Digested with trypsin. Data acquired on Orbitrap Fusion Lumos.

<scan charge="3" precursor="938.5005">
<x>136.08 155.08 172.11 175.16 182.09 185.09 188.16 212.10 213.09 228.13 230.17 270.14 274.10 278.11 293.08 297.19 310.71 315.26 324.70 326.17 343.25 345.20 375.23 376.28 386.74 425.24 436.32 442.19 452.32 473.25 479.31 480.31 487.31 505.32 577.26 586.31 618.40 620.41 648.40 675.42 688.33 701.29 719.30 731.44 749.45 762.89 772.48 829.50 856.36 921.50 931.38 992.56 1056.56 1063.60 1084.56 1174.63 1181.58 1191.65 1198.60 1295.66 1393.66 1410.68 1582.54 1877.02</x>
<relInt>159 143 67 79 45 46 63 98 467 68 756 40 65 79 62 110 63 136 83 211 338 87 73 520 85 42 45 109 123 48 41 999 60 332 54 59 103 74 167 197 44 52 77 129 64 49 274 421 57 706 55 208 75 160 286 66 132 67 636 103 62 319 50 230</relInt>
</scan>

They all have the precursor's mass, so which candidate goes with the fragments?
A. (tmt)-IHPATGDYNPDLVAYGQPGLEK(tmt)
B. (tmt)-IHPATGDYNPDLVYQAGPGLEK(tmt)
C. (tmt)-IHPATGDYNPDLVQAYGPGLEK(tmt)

Pick C, (tmt)-IHPATGDYNPDLVQAYGPGLEK(tmt). Per candidate, the matched b and y ions number 18 for A, 19 for B and 21 for C.

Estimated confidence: 99%
Assignments:
376.28  y1
505.32  y2
618.40  y3
675.42  y4
772.48  y5
386.74  y5++
829.50  y6
992.56  y7
1063.60  y8
1191.65  y9
343.25  b1
480.31  b2
648.40  b4
324.70  b4++
749.45  b5
375.23  b5++
921.50  b7
1084.56  b8
1198.60  b9
1295.66  b10
1410.68  b11
487.31  y2-H2O
1174.63  y9-NH3
731.44  b5-H2O
1181.58  b9-NH3
1393.66  b11-NH3
315.26  a1
452.32  a2
620.41  a4
1056.56  a8
155.08  internal GP
185.09  internal PD-CO
212.10  internal NP
213.09  internal PD
228.13  internal VQ
270.14  internal PAT
274.10  internal TGD
278.11  internal YN
326.17  internal PDL
425.24  internal PDLV
442.19  internal PATGD
136.08  Y immonium
230.17  cleaved tag